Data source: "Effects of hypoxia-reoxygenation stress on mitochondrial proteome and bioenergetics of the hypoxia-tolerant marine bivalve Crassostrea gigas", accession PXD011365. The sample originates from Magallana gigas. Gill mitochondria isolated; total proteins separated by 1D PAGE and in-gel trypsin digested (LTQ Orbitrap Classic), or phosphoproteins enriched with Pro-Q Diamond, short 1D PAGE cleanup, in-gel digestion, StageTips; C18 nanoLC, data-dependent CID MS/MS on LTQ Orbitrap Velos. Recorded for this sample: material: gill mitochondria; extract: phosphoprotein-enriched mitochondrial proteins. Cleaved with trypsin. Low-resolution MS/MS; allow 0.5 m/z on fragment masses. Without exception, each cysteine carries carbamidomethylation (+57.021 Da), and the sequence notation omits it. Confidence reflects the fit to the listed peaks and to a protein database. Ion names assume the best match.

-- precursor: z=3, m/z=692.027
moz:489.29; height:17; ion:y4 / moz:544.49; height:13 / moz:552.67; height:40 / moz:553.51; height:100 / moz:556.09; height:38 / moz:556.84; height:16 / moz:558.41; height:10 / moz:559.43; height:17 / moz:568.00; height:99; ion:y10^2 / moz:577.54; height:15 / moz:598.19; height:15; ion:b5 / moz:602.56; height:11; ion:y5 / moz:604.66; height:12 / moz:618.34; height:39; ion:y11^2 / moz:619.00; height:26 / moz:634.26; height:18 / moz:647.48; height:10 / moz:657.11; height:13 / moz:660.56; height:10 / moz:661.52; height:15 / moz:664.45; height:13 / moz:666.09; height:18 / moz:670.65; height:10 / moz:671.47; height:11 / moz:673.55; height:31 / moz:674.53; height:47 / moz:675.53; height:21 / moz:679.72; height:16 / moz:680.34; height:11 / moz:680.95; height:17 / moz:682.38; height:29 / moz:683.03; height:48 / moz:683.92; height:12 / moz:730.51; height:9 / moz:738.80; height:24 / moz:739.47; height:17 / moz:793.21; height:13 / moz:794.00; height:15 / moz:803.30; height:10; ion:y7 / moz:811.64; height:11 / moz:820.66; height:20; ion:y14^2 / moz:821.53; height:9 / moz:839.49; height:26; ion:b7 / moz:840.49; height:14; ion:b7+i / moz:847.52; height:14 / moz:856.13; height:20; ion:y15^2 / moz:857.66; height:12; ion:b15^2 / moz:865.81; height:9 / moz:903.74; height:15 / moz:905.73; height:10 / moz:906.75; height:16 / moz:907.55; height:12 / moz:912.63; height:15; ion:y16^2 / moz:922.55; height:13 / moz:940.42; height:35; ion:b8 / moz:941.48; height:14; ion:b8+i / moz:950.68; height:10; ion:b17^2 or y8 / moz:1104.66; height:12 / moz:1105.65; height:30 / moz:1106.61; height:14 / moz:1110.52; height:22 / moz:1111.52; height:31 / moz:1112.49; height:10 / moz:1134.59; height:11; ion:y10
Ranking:
1. SYIAYQLTPSFSNIQVSR - 0.99
Molecular formula: C94H144N24O29 | Calculated monoisotopic mass: 2073.0531 Da | Share of listed intensity explained: 28% | Backbone bonds with an ion: 10 of 17